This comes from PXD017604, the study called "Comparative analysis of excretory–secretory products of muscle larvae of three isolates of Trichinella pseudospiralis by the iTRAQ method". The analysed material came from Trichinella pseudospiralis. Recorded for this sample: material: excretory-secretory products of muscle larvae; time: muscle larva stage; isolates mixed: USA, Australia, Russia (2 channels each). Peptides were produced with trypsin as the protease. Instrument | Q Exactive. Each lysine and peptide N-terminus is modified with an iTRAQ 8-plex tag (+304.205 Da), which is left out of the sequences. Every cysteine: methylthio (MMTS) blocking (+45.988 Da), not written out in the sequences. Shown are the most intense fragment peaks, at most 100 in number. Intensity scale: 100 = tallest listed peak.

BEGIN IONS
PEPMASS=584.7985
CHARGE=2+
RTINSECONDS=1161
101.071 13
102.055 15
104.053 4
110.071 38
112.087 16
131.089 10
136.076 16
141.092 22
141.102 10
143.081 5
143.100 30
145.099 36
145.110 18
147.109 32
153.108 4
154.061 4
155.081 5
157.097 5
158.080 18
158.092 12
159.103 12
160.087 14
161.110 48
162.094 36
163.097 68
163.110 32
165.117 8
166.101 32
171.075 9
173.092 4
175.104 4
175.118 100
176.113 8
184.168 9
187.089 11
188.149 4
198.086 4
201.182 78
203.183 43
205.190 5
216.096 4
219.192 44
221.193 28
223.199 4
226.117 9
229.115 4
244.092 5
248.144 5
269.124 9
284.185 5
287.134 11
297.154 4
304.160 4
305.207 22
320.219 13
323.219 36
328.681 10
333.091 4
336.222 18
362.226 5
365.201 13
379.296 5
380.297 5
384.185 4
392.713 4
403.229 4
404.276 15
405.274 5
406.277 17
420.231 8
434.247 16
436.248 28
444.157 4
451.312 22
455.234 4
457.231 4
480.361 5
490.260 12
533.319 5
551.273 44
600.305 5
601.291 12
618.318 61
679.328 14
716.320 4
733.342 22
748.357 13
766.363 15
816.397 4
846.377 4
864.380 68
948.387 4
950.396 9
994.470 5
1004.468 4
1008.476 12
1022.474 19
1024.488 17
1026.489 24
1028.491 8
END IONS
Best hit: MDQSVER
Est. probability: 99%
Mods: only the fixed ones; Formula: C40[13C]7H81N14[15N]O17S; Mass error: -3.1 ppm; Intensity explained: 25%; Backbone bonds with an ion: 6 of 6; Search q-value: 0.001; Protein: ADP-ribose pyrophosphatase, mitochondrial (NUDT9, A0A0V1FPS7); Location: 248-254; Taxon: Trichinella pseudospiralis; Residues whose order the peaks leave open: none
Peak identities: 175.12 [y1] | 618.32 [y5] | 551.27 [b2] | 436.25 [b1] | 733.34 [y6] | 112.09 [imm(R-NH3)] | 766.36 [b4] | 102.06 [imm(E)] | 679.33 [b3] | 748.36 [b4-H2O] | 101.07 [imm(Q)] | 601.29 [y5-NH3] | 490.26 [y4] | 158.09 [y1-NH3] | 287.13 [y2-NH3] | 600.31 [y5-H2O] | 994.47 [b6] | 716.32 [y6-NH3] | 304.16 [y2] | 104.05 [imm(M)] | 403.23 [y3]